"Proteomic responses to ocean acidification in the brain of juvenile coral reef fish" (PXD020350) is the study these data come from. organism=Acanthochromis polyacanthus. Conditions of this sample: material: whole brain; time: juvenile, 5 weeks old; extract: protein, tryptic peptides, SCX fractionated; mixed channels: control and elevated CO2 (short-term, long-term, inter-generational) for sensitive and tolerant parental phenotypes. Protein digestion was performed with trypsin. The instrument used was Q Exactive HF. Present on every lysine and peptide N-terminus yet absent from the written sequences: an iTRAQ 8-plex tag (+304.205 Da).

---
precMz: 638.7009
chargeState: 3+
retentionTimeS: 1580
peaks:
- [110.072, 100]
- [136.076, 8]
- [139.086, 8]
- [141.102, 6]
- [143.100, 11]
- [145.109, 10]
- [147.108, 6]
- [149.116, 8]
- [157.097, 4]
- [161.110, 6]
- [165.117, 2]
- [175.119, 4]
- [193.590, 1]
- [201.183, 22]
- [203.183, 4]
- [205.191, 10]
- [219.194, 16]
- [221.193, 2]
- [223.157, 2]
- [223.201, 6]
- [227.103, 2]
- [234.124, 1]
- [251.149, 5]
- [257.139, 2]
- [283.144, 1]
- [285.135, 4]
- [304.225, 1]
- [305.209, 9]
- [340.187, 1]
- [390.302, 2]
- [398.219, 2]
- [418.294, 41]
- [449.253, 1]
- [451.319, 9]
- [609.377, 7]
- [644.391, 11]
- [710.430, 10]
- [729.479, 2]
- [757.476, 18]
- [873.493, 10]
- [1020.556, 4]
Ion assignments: [(110.072, "imm(H)"), (418.294, "b1"), (757.476, "b4"), (644.391, "b3"), (710.430, "y4"), (873.493, "y5"), (451.319, "y1"), (305.209, "whole tag"), (136.076, "imm(Y)"), (609.377, "y3"), (251.149, "internal-LH"), (1020.556, "y6"), (285.135, "internal-HF"), (257.139, "internal-HF-CO"), (729.479, "a4"), (227.103, "internal-PE"), (390.302, "a1"), (398.219, "internal-LHF"), (340.187, "internal-PEL")]
Interpretation: IPELHFYTGTK
Chance of being right: 99%
Molecular formula: C76[13C]14H140N20[15N]2O23 | Theoretical neutral mass: 1913.0872 Da | Error: -3.3 ppm | Cleavages seen: 8 of 10 | Order not fixed by the main ion series: P2-E3, G9-T10